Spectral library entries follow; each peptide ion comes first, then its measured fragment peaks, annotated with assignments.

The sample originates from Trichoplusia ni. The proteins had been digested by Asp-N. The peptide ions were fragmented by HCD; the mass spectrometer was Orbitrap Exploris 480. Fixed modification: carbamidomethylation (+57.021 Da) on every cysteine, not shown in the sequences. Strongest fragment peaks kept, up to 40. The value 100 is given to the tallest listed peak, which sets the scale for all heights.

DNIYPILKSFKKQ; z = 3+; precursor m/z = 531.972
120.08/15.6 immonium F
129.10/59.7
130.05/11.5 y(1)-NH3
136.08/49.0 immonium Y
147.08/24.9 y(1)
156.08/19.8
183.11/12.0
183.15/39.3 PI-CO internal
185.06/26.7
195.04/11.8
201.12/58.6
202.08/25.8 a(2)
211.14/28.6 PI internal
212.07/12.8 b(2)-H2O
213.05/18.7 b(2)-NH3
229.12/15.2
230.08/65.1 b(2)
242.19/11.8 LK internal
249.16/10.5
275.13/15.5
275.17/13.0 y(2)
280.13/23.1
298.14/46.4
324.23/10.1 PIL internal
439.78/15.8 y(7)++
457.64/10.7
461.20/16.7
489.26/11.9
496.32/11.5 y(8)++
514.29/13.2
523.29/79.5
544.84/100.0 y(9)++
626.37/37.8 y(10)++
637.37/28.1 y(5)
743.84/30.1
765.46/22.5 y(6)
814.52/13.0
825.37/11.6
878.55/34.0 y(7)
1088.68/16.0 y(9)
Match probability: 99%

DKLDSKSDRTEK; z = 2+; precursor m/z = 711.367
129.10/70.9 y(1)-H2O
138.69/9.9
147.11/9.5 y(1)
156.74/10.7
209.09/16.4
216.18/9.3
226.12/45.8 b(2)-H2O
244.13/45.0 b(2)
308.48/8.6
329.22/16.6 a(3)
339.20/30.9 b(3)-H2O
357.21/34.4 b(3)
360.76/11.1
376.65/9.9
472.24/40.2 b(4)
475.75/22.5 y(8)++
517.25/11.2
533.26/18.1 y(9)++
533.31/30.4 y(4)
559.27/12.3 b(5)
580.79/15.0 y(10)-H2O++
589.80/82.0 y(10)++
638.31/47.5 b(11)++
643.84/9.7
647.32/81.9
653.85/95.9 y(11)++
687.37/22.5 b(6)
702.36/85.3 precursor-H2O++
735.36/49.6 y(6)
863.46/27.1 y(7)
932.48/15.9 y(8)-H2O
937.42/13.5
950.49/93.4 y(8)
950.91/12.0
1048.49/11.6 y(9)-NH3
1050.50/15.7
1065.52/100.0 y(9)
1178.60/76.0 y(10)
1319.37/12.3
Match probability: 99%

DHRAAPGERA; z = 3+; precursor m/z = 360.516
169.11/4.3
191.10/5.0
196.10/4.2 b(3)-H2O++
204.63/7.6
205.10/43.5 b(3)++
218.62/7.1
225.10/4.5 a(2)
226.62/40.2
229.13/4.8 y(2)-NH3
229.62/11.9
231.61/5.7 b(4)-H2O++
232.11/4.3 b(4)-NH3++
240.13/5.1
240.62/51.2 b(4)++
246.16/7.0 y(2)
253.09/9.5 b(2)
253.14/11.3
262.14/45.0
265.14/52.0 y(5)++
276.14/23.6 b(5)++
298.50/8.7
322.17/19.4 y(9)+++
336.84/7.7
348.84/4.2
375.20/6.1 y(3)
378.71/7.9
408.25/10.8
409.19/14.5 b(3)
414.23/20.6 y(8)++
432.22/68.1 y(4)
436.24/14.3 HRAA internal
452.23/4.5 a(4)
458.24/19.0
480.23/13.5 b(4)
482.76/5.7 y(9)++
512.25/10.8 y(5)-NH3
523.27/11.1 a(5)
529.27/100.0 y(5)
551.27/21.0 b(5)
600.31/7.1 y(6)
Match probability: 99%